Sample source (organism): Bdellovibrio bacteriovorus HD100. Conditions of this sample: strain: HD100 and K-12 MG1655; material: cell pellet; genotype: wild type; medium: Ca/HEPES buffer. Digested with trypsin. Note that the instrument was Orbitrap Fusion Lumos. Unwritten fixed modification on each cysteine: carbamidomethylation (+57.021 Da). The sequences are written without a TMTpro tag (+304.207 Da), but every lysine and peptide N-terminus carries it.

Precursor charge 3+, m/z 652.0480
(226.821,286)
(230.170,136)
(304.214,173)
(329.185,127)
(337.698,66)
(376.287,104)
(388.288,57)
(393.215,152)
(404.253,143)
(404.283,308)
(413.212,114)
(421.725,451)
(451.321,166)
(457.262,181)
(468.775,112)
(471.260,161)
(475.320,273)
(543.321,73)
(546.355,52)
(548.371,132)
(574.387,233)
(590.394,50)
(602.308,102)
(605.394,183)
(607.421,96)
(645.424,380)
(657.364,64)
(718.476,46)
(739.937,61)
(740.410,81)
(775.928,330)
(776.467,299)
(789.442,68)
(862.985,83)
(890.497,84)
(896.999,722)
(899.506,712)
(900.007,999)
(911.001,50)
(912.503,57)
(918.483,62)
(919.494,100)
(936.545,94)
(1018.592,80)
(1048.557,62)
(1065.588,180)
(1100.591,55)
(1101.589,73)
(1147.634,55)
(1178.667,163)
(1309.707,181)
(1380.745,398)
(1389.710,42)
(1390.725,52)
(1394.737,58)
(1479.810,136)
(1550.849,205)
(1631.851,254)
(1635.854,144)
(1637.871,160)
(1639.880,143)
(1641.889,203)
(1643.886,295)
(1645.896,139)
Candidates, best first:
  VAVAMIEEAEKR | 99%
Modified residues: only the fixed ones
Chemical formula: C73[13C]14H150N18[15N]4O25S
Calculated mass: 1953.1214 Da
Error: +0.4 ppm
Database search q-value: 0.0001
Order not shown by the fragments: A9-E10, K11-R12
Ion assignments: y2^2 at 304.214, a1 at 376.287, y4^2 at 404.253, b1 at 404.283, y5^2 at 468.775, b2 at 475.320, b3 at 574.387, y2-17 at 590.394, y2 at 607.421, b4 at 645.424, y10^2 at 740.410, y11^2 at 775.928, b5 at 776.467, y5 at 936.545, b7 at 1018.592, y6-17 at 1048.557, y6 at 1065.588, b8 at 1147.634, y7 at 1178.667, y8 at 1309.707, y9 at 1380.745, y10 at 1479.810, y11 at 1550.849